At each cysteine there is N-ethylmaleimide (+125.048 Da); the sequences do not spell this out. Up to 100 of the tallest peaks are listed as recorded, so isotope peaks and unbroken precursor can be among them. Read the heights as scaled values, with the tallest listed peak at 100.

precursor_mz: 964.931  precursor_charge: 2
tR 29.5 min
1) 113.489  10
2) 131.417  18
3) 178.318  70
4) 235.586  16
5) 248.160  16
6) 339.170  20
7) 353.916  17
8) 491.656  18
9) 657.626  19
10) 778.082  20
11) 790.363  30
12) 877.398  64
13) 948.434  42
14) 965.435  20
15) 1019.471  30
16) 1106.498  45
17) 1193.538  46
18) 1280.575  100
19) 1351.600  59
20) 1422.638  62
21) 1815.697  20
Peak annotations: 1280.575 (y14), 877.398 (y9), 1422.638 (y16), 1351.600 (y15), 1193.538 (y13), 1106.498 (y12), 948.434 (y10), 790.363 (y8), 1019.471 (y11)
Call: SNFSAAASSSAASGSGPTESR (fairly confident, 90%)
Mods: none
Elemental formula: C76H121N25O34
Cleavages seen: 9 of 20
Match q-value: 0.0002

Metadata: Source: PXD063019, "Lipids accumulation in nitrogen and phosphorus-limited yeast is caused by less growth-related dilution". Species in the dataset: Yarrowia lipolytica and Rhodotorula toruloides. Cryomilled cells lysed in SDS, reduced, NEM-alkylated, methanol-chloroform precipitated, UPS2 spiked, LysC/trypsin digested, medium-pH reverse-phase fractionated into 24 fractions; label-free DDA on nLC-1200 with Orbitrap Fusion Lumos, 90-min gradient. Sample conditions: strain: IFO0880; material: cells; method: label-free data-dependent acquisition, Orbitrap Fusion Lumos. Proteolysis was carried out with trypsin. Peptides were fragmented with HCD.